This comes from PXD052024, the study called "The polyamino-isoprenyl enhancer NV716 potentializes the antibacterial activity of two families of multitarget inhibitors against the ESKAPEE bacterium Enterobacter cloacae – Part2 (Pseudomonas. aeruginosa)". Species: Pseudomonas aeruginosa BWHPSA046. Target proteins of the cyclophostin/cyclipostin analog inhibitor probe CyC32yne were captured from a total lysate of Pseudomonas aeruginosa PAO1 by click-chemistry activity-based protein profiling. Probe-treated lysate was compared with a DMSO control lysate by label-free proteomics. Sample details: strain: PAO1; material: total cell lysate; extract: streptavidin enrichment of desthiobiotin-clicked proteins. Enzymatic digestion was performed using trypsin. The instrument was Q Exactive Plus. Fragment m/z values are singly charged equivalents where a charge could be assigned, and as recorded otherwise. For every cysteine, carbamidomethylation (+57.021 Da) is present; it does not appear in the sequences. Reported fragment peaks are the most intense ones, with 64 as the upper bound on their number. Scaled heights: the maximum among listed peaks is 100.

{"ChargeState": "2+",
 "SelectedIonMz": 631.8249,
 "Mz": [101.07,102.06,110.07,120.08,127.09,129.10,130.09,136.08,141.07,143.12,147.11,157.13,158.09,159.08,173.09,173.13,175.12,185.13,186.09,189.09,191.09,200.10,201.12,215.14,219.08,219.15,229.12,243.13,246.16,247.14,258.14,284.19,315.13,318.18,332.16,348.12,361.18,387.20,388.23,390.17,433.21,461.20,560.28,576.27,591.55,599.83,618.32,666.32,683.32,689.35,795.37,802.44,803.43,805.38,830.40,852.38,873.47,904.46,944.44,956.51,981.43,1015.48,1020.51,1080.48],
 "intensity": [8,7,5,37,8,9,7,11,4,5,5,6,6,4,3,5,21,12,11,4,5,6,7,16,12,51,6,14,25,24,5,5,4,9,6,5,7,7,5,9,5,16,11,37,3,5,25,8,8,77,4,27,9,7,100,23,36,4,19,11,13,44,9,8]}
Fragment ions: y1+ (175.12); y2+ (246.16); y3+ (361.18); y5+ (576.27); y6+ (689.35); y7+ (802.44); y8+ (873.47); y9+ (1020.51); b2+ (243.13); b3+ (390.17); b4+ (461.20); y1-NH3+ (158.09); y9-CH4SO+ (956.51); a2+ (215.14); internal-QDA (315.13); internal-M[Oxidation]AI (332.16); internal-EM[Oxidation]A (348.12); immonium Q (101.07); immonium E (102.06)
Candidate sequences: {"LEM[Oxidation]AILSQDAR": 0.99}
PTMs: oxidation on M3; Molecular formula: C52H91N15O19S; Calculated monoisotopic mass: 1261.6336 Da; Error: +1.3 ppm; Matched intensity: 37%; Backbone bonds with an ion: 8 of 10; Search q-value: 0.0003; From protein: Methyl-accepting chemotaxis protein Aer (aer, Q9I3F6); Organism: Pseudomonas aeruginosa; Precursor neutral mass: 1261.635 Da; Residues the ladder does not order: L1-E2, S7-Q8